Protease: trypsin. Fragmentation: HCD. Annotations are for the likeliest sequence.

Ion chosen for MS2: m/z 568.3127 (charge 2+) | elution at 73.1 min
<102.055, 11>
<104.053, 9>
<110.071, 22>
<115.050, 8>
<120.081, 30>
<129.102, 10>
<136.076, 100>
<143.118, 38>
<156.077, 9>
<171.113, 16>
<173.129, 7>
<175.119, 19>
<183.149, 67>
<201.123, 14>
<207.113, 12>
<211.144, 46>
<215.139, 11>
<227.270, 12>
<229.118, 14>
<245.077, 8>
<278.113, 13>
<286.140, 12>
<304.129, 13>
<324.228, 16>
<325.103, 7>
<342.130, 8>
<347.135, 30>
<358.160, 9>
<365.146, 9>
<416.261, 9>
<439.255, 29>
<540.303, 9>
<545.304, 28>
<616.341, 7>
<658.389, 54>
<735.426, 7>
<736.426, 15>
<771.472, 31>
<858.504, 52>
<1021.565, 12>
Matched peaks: 175.119 (y1), 416.261 (y3), 545.304 (y4), 658.389 (y5), 771.472 (y6), 858.504 (y7), 1021.565 (y8), 115.050 (b1), 278.113 (b2), 365.146 (b3), 347.135 (b3-H2O), 173.129 (int SL-CO), 201.123 (int SL), 102.055 (imm. E), 136.076 (imm. Y)
Peptide call: [+43.0058]-AYSLLEQLR - 80%